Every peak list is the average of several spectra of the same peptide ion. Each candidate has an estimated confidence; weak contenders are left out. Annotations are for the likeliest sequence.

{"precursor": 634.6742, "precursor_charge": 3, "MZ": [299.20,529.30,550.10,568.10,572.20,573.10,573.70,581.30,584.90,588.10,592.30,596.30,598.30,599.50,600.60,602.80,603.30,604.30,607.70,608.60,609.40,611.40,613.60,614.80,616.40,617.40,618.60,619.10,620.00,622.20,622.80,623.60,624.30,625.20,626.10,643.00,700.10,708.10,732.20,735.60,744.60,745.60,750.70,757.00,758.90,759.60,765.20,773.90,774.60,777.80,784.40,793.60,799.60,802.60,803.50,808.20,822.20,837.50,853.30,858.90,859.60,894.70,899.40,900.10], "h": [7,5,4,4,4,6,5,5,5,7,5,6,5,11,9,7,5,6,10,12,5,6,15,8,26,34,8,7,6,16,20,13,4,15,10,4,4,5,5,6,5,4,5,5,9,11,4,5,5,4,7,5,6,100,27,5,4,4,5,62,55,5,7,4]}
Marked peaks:
607.70  y10++
758.90  y13++
858.90  y15++
299.20  b3+
802.60  y14++ or b8+
Candidate peptides:
1. NAISTTTLVLSDLNHFR (confident)
Chemical formula: C83H136N24O27 | Monoisotopic mass: 1901.0007 Da | Backbone bonds with an ion: 4 of 16 | Protein: Meiotically up-regulated gene 122 protein (mug122, O74444) | Organism: Schizosaccharomyces pombe | Order not fixed by the main ion series: N1-A2, L8-R17

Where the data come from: Species of origin: Schizosaccharomyces pombe. Ions fragmented via CID. Fragment masses are of low resolution, good to about 0.5 m/z.